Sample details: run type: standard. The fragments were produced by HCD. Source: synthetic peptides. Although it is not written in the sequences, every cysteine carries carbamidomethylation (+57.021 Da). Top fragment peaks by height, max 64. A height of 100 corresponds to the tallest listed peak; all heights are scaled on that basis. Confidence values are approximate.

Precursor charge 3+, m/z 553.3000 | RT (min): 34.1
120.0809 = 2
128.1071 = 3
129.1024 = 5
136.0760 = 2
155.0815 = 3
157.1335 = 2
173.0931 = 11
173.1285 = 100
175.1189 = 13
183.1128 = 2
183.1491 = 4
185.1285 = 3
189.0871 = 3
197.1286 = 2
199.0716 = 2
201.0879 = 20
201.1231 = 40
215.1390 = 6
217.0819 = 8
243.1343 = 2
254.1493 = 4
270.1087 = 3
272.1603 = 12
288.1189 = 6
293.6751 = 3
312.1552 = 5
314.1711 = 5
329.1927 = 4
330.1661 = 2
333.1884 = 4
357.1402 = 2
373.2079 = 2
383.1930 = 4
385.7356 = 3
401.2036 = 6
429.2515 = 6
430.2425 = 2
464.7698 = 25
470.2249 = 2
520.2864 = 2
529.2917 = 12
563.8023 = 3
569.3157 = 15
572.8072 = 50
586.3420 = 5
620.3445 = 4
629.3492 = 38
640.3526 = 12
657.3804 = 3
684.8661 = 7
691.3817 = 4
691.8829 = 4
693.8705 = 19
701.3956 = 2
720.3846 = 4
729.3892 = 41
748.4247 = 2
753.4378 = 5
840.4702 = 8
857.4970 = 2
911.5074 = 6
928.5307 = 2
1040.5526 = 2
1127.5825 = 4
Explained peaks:
175.12  y1 +R
333.19  y3 +SA
586.34  y5 +PR
293.68  y5^2+
657.38  y6 +A
329.19  y6^2+
385.74  y7^2+ +L
857.50  y8 +S
429.25  y8^2+
928.53  y9 +A
464.77  y9^2+
529.29  y10^2+ +E
572.81  y11^2+ +S
629.35  y12^2+ +L
693.87  y13^2+ +E
729.39  y14^2+ +A
201.12  b2 +SL
272.16  b3 +A
401.20  b4 +E
569.32  y5-NH3
640.35  y6-NH3
753.44  y7-NH3
840.47  y8-NH3
911.51  y9-NH3
1040.55  y10-NH3
520.29  y10-H2O^2+
1127.58  y11-NH3
563.80  y11-H2O^2+
620.34  y12-H2O^2+
684.87  y13-H2O^2+
720.38  y14-H2O^2+
183.11  b2-H2O
254.15  b3-H2O
383.19  b4-H2O
173.13  a2
373.21  a4
157.13  internal-LA-CO
173.09  internal-AE-CO
185.13  internal-LA
189.09  internal-SE-CO
199.07  internal-SE-H2O
201.09  internal-AE
215.14  internal-EL-CO
217.08  internal-SE
243.13  internal-EL
270.11  internal-SEA-H2O
288.12  internal-SEA
312.16  internal-ELS-H2O
314.17  internal-LAE
330.17  internal-ELS
Leading candidate: SLAELSEASLAPRSAR 0.99
Modified residues: none; Molecular formula: C69H120N22O25; Monoisotopic mass: 1656.8795 Da; Share of listed intensity explained: 93%